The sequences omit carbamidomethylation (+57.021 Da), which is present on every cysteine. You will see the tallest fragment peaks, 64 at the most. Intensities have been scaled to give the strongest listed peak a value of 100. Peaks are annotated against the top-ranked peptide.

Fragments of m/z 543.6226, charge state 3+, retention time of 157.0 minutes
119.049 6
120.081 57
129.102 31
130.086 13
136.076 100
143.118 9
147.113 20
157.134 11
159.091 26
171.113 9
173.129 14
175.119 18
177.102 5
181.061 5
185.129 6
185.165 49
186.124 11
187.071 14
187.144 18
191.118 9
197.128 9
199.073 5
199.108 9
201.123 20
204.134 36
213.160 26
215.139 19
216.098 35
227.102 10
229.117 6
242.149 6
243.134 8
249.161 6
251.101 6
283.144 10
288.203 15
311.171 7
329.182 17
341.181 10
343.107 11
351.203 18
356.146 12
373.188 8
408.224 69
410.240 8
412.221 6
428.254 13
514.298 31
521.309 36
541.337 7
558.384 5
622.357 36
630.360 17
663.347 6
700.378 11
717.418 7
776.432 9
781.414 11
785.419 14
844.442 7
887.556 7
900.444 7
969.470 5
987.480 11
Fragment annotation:
120.081  F immonium
129.102  y(1)-H2O
130.086  y(1)-NH3
136.076  Y immonium
143.118  int(IG-CO)
147.113  y(1)
171.113  int(IG)
173.129  int(LS-CO)
185.165  a(2)
186.124  y(2)-H2O
187.144  int(LT-CO)
197.128  int(LT-H2O)
201.123  int(LS)
204.134  y(2)
213.160  b(2)
215.139  int(LT)
216.098  int(SQ)
242.149  int(QL)
311.171  int(LSQ-H2O)
329.182  int(LSQ)
351.203  y(3)
408.224  y(4)
410.240  b(4)-H2O
428.254  b(4)
521.309  y(5)
541.337  b(5)
622.357  y(6)
785.419  y(7)
844.442  b(8)
900.444  y(8)
969.470  y(9)-H2O
987.480  y(9)
Hits:
1. VLSQLTSDYTIGFGK	0.99
Formula: C74H117N17O24
Monoisotopic mass: 1627.8457 Da
Mass error: +0.1 ppm
Cleavages seen: 12 of 14
Source protein: Integrin beta-4 (ITGB4, P16144)
Location: 159-173
Taxon: Homo sapiens
Neutral mass: 1627.846 Da

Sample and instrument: This one is from Homo sapiens. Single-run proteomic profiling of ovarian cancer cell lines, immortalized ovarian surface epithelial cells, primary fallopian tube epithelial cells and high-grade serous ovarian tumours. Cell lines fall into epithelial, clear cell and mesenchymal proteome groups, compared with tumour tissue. Sample conditions: material: cell line; strain: OVCAR5. For digestion, trypsin was used. The data were collected using HCD fragmentation.